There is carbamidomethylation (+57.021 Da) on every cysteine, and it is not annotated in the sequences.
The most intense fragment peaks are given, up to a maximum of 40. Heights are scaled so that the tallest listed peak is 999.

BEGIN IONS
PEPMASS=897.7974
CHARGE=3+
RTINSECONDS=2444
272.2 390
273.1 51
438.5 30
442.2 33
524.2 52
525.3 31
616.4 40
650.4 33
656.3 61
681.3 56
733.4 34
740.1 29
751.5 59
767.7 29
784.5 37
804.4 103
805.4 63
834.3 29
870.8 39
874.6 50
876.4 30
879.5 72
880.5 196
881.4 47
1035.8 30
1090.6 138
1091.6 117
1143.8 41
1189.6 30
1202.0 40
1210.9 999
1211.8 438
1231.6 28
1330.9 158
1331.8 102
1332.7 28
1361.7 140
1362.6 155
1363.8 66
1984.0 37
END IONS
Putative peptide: RVFSGSVAWQIVPAGTNPDKGHDPR - strong
Molecular formula: C119H183N37O35
Mass error: +1.0 ppm
Matched intensity: 53%
Order taken from the database: R1-V7, W9-I11, P13-G21, H22-D23, P24-R25
Interpreted peaks:
| m/z | ion |
|---|---|
| 272.2 | y2 |
| 524.2 | y4 |
| 733.4 | b7 |
| 804.4 | b8 |
| 805.4 | b8+i |
| 1090.6 | a10 |
| 1210.9 | b23²⁺ |
| 1231.6 | b11 |
| 1330.9 | b12 |
| 1331.8 | b12+i |
| 1361.7 | y13 |

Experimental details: Sample from Cutibacterium granulosum DSM 20700. Protease for the digest: trypsin. Spectra were acquired by CID fragmentation; the instrument was Orbitrap Fusion Lumos. Fragment m/z values are accurate only to about 0.5.